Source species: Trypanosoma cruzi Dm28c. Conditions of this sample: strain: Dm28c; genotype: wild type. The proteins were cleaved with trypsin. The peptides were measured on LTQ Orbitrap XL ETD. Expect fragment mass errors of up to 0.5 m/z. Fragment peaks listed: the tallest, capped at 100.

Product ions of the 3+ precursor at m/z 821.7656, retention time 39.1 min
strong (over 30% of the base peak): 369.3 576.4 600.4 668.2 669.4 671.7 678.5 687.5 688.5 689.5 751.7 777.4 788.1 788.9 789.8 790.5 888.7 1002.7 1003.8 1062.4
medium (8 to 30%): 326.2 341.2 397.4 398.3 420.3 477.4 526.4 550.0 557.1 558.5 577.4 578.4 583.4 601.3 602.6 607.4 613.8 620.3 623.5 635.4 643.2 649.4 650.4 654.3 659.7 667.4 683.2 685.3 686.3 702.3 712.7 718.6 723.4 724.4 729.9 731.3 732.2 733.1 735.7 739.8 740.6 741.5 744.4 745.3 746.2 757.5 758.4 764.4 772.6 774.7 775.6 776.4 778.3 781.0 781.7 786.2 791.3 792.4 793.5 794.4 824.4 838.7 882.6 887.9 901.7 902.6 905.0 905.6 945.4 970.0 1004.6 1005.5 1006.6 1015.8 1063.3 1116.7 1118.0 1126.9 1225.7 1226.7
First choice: VLQDAETKPQDVHDVVLVGGSTR (99%)
PTMs: none
Elemental formula: C105H175N31O37
Monoisotopic mass: 2462.2765 Da
Precursor mass error: -0.6 ppm
Cleavages seen: 10 of 22
Species: Trypanosoma cruzi
Observed mass: 2462.275 Da
Order not shown by the fragments: V1-Q3, D4-T7, K8-P9, Q10-D11, V12-H13, D14-V15, G20-R23
Fragment assignments:
ion	m/z
b3	341.2
y4	420.3
y5	477.4
y6	576.4
y7	689.5
y14++	741.5
b7	757.5
b14++ or y22+++	788.9
b15++	838.7
y10	1002.7
y20++	1062.4
b11	1225.7